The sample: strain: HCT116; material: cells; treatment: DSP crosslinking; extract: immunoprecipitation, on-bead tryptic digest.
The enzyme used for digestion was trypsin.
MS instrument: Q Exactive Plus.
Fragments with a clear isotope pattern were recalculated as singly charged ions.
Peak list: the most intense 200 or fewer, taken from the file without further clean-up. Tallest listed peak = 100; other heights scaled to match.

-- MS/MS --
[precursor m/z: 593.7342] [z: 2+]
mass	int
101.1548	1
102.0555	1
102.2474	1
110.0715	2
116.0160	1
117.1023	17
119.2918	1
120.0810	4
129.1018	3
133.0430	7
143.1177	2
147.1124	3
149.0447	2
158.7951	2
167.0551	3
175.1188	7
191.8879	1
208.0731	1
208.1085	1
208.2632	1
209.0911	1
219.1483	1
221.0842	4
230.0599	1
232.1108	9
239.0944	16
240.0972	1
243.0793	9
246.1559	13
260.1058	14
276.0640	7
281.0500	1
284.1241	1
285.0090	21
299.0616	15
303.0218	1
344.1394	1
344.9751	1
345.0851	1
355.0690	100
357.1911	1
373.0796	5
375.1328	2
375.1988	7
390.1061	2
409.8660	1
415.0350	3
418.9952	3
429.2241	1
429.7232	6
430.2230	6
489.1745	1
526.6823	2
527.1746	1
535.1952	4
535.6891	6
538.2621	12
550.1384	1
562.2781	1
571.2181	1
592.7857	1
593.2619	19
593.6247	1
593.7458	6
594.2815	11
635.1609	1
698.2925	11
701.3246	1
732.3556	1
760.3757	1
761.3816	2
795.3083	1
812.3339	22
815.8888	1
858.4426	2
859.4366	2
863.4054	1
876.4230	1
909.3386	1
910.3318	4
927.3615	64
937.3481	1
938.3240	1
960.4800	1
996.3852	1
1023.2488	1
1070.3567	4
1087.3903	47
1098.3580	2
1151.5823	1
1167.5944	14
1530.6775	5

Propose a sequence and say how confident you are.
VC[+57.0215]DNC[+57.0215]YEAR
P(correct): 99%

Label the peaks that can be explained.
102.0555 immonium E
133.0430 immonium C(cam)
175.1188 y1
232.1108 a2
246.1559 y2
260.1058 b2
276.0640 internal-C[+57.0215]D
357.1911 y3-H2O
375.1328 b3
375.1988 y3
390.1061 internal-C[+57.0215]DN
489.1745 b4
535.1952 y8-H2O 2+
535.6891 y8-NH3 2+
538.2621 y4
550.1384 internal-C[+57.0215]DNC[+57.0215]
698.2925 y5
795.3083 y6-NH3
812.3339 y6
910.3318 y7-NH3
927.3615 y7
1070.3567 y8-NH3
1087.3903 y8

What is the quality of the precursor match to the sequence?
The m/z should be 593.7344 in theory, so the error is -0.4 ppm.

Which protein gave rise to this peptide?
Zinc finger FYVE domain-containing protein 1 (ZFYVE1, Q9HBF4), residues 650 to 658.